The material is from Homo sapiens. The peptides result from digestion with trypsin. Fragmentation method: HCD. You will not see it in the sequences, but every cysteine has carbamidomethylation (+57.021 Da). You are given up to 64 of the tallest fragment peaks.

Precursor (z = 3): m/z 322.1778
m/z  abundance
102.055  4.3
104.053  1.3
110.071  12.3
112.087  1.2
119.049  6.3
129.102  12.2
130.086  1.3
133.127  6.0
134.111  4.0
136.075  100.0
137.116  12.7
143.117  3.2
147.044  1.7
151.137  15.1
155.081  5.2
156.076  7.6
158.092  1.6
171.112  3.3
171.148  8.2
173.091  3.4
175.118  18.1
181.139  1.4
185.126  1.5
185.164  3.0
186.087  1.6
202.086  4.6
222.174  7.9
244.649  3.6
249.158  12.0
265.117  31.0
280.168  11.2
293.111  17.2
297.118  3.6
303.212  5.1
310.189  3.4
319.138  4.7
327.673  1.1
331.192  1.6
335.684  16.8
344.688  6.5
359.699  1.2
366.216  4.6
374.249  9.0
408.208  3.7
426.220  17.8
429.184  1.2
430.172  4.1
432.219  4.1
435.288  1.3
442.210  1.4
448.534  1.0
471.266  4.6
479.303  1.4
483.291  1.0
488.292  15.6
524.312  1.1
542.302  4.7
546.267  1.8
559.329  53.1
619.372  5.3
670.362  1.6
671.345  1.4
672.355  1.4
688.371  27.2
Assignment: IYEANAKR - firm
PTMs: none | Formula: C42H69N13O13 | Theoretical neutral mass: 963.5138 Da | Precursor mass error: -2.3 ppm | Share of listed intensity explained: 68% | Cleavages seen: 7 of 7 | Protein: Serine/threonine-protein kinase VRK1 (VRK1, Q99986) | Position in protein: 141-148 | Taxon: Homo sapiens | Measured neutral mass: 963.512 Da | Stretches of unproven order: none
Explained peaks: 136.08 (imm(Y)) | 559.33 (y5) | 265.12 (int. YE-CO) | 688.37 (y6) | 175.12 (y1) | 426.22 (y7++) | 293.11 (int. YE) | 335.68 (y6-H2O++) | 488.29 (y4) | 249.16 (a2) | 280.17 (y5++) | 374.25 (y3) | 344.69 (y6++) | 303.21 (y2) | 542.30 (y5-NH3) | 471.27 (y4-NH3) | 102.06 (imm(E)) | 244.65 (y4++) | 186.09 (int. AN) | 158.09 (y1-NH3) | 670.36 (y6-H2O) | 671.35 (y6-NH3) | 112.09 (imm(R-NH3))